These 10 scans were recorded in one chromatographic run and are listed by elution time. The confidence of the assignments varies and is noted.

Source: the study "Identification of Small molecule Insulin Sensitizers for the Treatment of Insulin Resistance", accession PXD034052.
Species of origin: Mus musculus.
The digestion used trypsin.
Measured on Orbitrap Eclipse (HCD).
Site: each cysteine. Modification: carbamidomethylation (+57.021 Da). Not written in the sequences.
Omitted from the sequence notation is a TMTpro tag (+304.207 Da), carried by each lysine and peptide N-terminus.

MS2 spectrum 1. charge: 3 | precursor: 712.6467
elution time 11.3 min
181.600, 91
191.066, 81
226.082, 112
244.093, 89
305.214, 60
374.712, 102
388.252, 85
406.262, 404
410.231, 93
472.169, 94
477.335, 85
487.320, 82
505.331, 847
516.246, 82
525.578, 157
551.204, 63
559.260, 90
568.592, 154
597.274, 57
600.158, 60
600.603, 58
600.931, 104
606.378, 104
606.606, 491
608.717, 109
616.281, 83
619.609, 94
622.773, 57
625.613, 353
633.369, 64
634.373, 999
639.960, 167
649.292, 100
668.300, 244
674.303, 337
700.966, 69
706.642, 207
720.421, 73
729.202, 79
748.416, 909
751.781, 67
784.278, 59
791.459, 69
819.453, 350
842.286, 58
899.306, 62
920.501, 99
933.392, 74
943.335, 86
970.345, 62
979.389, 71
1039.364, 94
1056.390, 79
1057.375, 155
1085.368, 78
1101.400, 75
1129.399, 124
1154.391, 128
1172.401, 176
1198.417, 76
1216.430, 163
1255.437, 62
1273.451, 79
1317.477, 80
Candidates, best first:
* TVENATSGETLEENGAGD with a calcium ion in place of two protons (+37.947 Da) (unlocalised) | 0.90
Explained peaks: y2 at 191.07; y3-H2O at 244.09; intact tag at 305.21; b1 at 406.26; a2 at 477.34; b2-H2O at 487.32; b2 at 505.33; y6 at 600.16; a3 at 606.38; b3 at 634.37; prec-H2O³⁺ at 706.64; a4 at 720.42; y7 at 729.20; b4 at 748.42; a5 at 791.46; b5 at 819.45; y8 at 842.29; b6 at 920.50; y9 at 943.34; y11 at 1129.40; y12-H2O at 1198.42; y12 at 1216.43; y13 at 1317.48

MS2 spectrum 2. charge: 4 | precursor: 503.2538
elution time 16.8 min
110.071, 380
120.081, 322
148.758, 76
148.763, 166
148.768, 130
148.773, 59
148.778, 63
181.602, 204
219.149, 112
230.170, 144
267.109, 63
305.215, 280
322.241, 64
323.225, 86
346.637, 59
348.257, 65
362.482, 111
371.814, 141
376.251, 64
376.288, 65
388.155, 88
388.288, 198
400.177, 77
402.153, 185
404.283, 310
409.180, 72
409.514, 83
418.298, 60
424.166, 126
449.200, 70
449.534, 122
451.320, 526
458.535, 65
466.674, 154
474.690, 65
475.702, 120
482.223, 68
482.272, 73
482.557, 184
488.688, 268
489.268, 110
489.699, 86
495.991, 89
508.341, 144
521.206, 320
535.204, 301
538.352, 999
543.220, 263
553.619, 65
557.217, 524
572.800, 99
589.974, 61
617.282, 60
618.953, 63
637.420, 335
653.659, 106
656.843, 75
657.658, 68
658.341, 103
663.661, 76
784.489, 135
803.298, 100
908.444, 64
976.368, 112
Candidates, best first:
* CNTEEHIFVSK + a calcium ion in place of two protons (+37.947 Da) (site open) | 0.90
Explained peaks: H immonium at 110.07; F immonium at 120.08; intact tag at 305.22; y1 at 451.32; y2 at 538.35; b6²⁺ at 557.22; y3 at 637.42; y4 at 784.49; b5 at 976.37

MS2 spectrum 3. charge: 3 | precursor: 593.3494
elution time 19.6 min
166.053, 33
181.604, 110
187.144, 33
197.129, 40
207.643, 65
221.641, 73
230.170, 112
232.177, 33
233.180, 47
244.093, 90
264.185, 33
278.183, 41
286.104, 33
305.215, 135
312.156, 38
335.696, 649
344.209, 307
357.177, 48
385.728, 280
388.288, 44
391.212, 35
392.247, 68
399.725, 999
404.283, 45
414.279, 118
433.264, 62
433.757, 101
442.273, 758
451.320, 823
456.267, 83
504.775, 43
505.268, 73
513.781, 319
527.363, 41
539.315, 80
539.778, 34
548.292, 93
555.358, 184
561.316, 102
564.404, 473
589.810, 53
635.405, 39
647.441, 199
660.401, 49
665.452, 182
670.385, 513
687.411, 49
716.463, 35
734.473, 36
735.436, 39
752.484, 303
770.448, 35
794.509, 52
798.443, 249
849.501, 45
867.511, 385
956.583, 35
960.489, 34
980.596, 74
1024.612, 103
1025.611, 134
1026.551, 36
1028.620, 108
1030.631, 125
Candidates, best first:
* HIDQIDSTLK | 0.99
Mods: only the fixed ones
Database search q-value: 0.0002
Explained peaks: b1²⁺ at 221.64; int. DQ at 244.09; b2²⁺ at 278.18; intact tag at 305.22; b3²⁺ at 335.70; int. IDQ at 357.18; b4-NH3²⁺ at 391.21; b4²⁺ at 399.73; a1 at 414.28; b1 at 442.27; y1 at 451.32; b5²⁺ at 456.27; b6-H2O²⁺ at 504.78; b6-NH3²⁺ at 505.27; b6²⁺ at 513.78; a2 at 527.36; b7-H2O²⁺ at 548.29; b2 at 555.36; y2 at 564.40; y3-H2O at 647.44; y3 at 665.45; b3 at 670.39; y4-H2O at 734.47; y4 at 752.48; a4 at 770.45; b4 at 798.44; y5-H2O at 849.50; y5 at 867.51; y6 at 980.60; b6 at 1026.55

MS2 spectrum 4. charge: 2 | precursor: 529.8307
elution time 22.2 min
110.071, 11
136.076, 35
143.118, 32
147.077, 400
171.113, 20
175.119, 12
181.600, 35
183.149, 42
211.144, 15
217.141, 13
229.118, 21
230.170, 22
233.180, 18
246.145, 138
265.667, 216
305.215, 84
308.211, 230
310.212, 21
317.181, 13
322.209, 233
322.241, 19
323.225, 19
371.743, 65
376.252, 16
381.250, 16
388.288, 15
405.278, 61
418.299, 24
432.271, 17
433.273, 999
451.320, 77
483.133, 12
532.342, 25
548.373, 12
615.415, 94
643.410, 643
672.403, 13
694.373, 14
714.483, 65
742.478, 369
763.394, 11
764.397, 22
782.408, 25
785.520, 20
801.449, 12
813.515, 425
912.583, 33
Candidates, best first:
* QPLVAVQ | 0.95
Mods: only the fixed ones
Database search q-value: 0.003
Explained peaks: int. VA-CO at 143.12; y1 at 147.08; int. VA at 171.11; int. PL-CO at 183.15; int. PL at 211.14; y2-NH3 at 229.12; y2 at 246.15; intact tag at 305.22; int. PLV at 310.21; y3 at 317.18; int. PLVA at 381.25; a1 at 405.28; b1 at 433.27; a3 at 615.42; b3 at 643.41; a4 at 714.48; b4 at 742.48; a5 at 785.52; b5 at 813.52; b6 at 912.58

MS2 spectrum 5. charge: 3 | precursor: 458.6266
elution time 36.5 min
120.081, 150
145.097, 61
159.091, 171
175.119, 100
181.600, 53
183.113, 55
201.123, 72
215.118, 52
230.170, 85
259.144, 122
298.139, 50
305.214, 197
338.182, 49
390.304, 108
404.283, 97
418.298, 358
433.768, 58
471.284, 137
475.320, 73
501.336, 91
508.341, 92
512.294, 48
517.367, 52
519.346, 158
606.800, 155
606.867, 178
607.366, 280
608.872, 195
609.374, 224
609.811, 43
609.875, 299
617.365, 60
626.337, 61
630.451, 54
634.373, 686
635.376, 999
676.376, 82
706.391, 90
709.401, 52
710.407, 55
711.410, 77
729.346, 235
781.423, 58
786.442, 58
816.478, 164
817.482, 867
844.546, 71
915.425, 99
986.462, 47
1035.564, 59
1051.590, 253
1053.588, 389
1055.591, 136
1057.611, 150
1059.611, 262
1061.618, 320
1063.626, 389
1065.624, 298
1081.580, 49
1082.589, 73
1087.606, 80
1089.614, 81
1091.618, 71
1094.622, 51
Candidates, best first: not identified

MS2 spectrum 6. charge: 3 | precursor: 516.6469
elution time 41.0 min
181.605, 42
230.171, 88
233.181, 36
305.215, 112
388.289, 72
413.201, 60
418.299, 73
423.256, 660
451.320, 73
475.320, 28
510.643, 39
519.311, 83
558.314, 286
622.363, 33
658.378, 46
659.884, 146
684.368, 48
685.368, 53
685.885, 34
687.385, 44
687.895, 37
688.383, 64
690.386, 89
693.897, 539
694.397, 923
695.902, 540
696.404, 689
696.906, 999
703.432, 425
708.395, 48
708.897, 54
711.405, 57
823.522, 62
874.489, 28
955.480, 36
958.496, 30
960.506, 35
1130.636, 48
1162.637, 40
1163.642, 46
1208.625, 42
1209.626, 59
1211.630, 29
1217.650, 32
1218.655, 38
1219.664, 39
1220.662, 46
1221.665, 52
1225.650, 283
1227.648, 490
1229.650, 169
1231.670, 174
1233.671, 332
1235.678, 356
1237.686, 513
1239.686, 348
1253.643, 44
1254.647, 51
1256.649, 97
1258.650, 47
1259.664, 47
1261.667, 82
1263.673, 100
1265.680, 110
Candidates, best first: none found

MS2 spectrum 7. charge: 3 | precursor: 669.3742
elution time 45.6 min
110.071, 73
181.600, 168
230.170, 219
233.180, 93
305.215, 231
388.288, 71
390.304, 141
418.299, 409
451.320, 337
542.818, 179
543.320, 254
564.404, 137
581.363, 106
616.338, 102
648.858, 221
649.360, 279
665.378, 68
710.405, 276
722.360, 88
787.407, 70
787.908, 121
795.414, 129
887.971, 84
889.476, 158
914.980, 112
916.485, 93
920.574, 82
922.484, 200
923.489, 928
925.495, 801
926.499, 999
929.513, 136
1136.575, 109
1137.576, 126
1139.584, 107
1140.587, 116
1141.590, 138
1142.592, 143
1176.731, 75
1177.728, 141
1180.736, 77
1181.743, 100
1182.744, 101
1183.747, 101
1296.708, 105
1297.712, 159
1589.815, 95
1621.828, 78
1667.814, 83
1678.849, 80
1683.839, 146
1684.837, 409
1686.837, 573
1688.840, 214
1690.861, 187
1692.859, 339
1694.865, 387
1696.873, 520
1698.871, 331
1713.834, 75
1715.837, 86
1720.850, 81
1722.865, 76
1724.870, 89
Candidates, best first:
* LYEPDQLQELK with a sodium ion in place of a proton (+21.982 Da); the site is not settled | 0.90
Explained peaks: intact tag at 305.22; a1 at 390.30; b1 at 418.30; y1 at 451.32; y6²⁺ at 542.82; y2 at 564.40; b2 at 581.36; y8²⁺ at 648.86; y8²⁺ 13C at 649.36; b3 at 710.41; b5 at 922.48; y8 at 1296.71; y8 13C at 1297.71

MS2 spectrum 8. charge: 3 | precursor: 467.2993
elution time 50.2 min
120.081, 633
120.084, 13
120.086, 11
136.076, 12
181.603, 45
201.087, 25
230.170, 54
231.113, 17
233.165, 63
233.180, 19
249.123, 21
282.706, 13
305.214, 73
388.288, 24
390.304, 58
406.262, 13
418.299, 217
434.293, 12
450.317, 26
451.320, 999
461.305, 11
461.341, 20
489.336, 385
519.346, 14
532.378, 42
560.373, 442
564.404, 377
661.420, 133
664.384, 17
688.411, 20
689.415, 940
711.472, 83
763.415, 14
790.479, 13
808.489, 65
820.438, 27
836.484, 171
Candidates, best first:
* LAAEFLK | 0.99
Mods: only the fixed ones
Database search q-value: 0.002
Explained peaks: F immonium at 120.08; int. AE at 201.09; y2²⁺ at 282.71; intact tag at 305.21; a1 at 390.30; b1 at 418.30; y1-NH3 at 434.29; y1 at 451.32; a2 at 461.34; b2 at 489.34; a3 at 532.38; b3 at 560.37; y2 at 564.40; a4 at 661.42; b4 at 689.42; y3 at 711.47; a5 at 808.49; b5 at 836.48

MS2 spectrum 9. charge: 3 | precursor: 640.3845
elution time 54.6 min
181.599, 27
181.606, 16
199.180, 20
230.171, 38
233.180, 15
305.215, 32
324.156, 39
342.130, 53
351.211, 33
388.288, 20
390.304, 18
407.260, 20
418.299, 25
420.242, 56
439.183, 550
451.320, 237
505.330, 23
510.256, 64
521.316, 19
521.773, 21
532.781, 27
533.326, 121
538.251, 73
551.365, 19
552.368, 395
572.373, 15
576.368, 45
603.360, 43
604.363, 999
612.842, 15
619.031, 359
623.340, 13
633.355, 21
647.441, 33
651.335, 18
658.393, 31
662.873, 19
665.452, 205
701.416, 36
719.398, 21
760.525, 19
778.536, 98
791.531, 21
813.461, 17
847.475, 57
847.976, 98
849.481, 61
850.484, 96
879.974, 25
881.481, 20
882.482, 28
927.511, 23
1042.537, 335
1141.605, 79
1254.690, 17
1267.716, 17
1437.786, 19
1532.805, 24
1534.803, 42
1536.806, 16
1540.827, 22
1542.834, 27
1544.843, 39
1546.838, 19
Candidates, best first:
* DLAPPEDVLLTK | 0.99
Mods: only the fixed ones
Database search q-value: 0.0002
Explained peaks: intact tag at 305.22; int. PPE at 324.16; int. PED at 342.13; b1 at 420.24; int. PPED at 439.18; y1 at 451.32; a2 at 505.33; b2 at 533.33; int. PPEDV at 538.25; y2 at 552.37; a3 at 576.37; b3 at 604.36; y3-H2O at 647.44; int. PPEDVL at 651.34; y9²⁺ at 658.39; y3 at 665.45; b4 at 701.42; y4-H2O at 760.53; y4 at 778.54; b6 at 927.51; b7 at 1042.54; b8 at 1141.61; b9 at 1254.69

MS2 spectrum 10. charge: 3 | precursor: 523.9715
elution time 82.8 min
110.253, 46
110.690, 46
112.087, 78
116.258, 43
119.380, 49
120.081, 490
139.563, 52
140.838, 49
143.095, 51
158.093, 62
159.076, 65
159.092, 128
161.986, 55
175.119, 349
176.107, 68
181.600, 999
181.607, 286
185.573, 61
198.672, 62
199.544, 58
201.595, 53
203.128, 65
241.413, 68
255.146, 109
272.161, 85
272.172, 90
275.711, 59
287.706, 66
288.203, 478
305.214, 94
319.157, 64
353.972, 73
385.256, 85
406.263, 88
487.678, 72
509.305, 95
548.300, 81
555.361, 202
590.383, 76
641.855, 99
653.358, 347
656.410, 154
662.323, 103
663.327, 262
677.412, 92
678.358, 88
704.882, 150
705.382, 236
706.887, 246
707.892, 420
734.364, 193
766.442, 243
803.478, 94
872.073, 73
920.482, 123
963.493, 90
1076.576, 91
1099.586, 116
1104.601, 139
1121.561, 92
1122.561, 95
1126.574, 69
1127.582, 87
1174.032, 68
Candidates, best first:
* GFSGLFTGLIPR at M+1 | 0.90
Mods: only the fixed ones
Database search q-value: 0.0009
Explained peaks: R-NH3 immonium at 112.09; F immonium at 120.08; y1-NH3 at 158.09; y1 at 175.12; y2-NH3 at 255.15; int. TGL at 272.16; y2 at 272.17; intact tag at 305.21; y3 at 385.26; b2 at 509.31; y5 at 555.36; b4 at 653.36; y6 at 656.41; b5 at 766.44; y7 at 803.48